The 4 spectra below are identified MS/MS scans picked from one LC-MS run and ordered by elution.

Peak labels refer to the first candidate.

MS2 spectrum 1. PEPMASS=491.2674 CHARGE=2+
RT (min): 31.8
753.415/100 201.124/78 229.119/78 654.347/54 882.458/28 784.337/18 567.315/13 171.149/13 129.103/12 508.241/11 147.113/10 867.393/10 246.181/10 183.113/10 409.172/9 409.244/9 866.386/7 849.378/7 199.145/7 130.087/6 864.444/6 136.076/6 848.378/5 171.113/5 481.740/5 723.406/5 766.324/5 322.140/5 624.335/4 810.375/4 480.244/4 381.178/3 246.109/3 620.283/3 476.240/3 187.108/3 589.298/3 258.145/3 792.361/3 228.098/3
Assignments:
y1 147.113
y2 246.181
y3 409.244
y5 567.315
y6 654.347
y7 753.415
y8 882.458
b2 229.119
y1-H2O 129.103
y1-NH3 130.087
y8-H2O 864.444
a2 201.124
int. VS 187.108
int. SSA-H2O 228.098
int. SSA 246.109
int. SAY 322.140
int. SSAY 409.172
imm Y 136.076
Top candidate: VQ(deam)VSSAYVK, 0.99
Theoretical neutral mass: 980.5179 Da | Share of listed intensity explained: 76% | Bonds covered: 7 of 8 | Organism: Homo sapiens

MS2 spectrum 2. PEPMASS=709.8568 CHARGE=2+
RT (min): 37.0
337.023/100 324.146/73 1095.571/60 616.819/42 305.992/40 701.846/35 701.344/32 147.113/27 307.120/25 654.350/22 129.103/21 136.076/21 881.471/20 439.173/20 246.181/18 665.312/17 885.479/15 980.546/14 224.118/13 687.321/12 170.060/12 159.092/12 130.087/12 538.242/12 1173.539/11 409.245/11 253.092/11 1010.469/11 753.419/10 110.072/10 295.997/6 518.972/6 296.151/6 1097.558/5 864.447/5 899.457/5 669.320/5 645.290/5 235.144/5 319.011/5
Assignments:
y1 147.113
y2 246.181
y3 409.245
y6 654.350
y7 753.419
y8 881.471
y9 980.546
y10 1095.571
y11++ 616.819
b2 324.146
b3 439.173
b4 538.242
b9 1010.469
b10 1173.539
y1-H2O 129.103
y1-NH3 130.087
y8-NH3 864.447
a2 296.151
p-NH3++ 701.344
int. HD 253.092
imm H 110.072
imm Y 136.076
imm W 159.092
p-NH3++ iso1 701.846
Top candidate: WHDVQVSSAYVK, 0.99
Theoretical neutral mass: 1417.6990 Da | Share of listed intensity explained: 65% | Bonds covered: 9 of 11 | Organism: Homo sapiens

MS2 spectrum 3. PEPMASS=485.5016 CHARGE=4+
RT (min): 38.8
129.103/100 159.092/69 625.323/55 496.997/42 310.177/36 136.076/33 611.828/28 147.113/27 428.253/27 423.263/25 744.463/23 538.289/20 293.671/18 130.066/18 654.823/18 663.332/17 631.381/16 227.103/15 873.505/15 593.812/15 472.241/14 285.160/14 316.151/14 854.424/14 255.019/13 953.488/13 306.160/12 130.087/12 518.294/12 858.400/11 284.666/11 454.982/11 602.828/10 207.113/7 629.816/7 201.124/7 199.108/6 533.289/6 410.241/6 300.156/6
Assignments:
y1 147.113
y2 310.177
y3 423.263
y4 538.289
y5 625.323
y7 854.424
y8 953.488
y11++ 663.332
b4 428.253
b7 858.400
b10++ 593.812
y1-H2O 129.103
y1-NH3 130.087
y11-NH3++ 654.823
b4-H2O 410.241
int. VT 201.124
int. LGE 300.156
int. SDL 316.151
int. N(deam)EKV 472.241
imm Y 136.076
imm W 159.092
Top candidate: KLGEWN(deam)EKVTQSDLYK, 0.99
Theoretical neutral mass: 1937.9735 Da | Share of listed intensity explained: 65% | Bonds covered: 11 of 15 | Organism: Homo sapiens

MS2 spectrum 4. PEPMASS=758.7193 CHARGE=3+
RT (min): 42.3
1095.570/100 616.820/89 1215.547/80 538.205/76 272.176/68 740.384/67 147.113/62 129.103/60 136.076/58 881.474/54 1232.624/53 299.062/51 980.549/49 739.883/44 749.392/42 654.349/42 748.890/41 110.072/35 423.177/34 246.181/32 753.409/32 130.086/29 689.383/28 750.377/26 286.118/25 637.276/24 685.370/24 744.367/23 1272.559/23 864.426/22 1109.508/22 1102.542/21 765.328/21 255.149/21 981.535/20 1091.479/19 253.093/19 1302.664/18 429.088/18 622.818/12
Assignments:
y1 147.113
y2 246.181
y6 654.349
y7 753.409
y8 881.474
y9 980.549
y10 1095.570
y11 1232.624
y11++ 616.820
y1-H2O 129.103
y1-NH3 130.086
y13-H2O++ 744.367
int. HD 253.093
imm H 110.072
imm Y 136.076
Top candidate: (ac)-KQNLSRSWHDVQVSSAYVK, 0.90
Theoretical neutral mass: 2273.1553 Da | Share of listed intensity explained: 47% | Bonds covered: 8 of 18 | Organism: Homo sapiens

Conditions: Origin (species): Homo sapiens. Spectra were acquired by HCD fragmentation.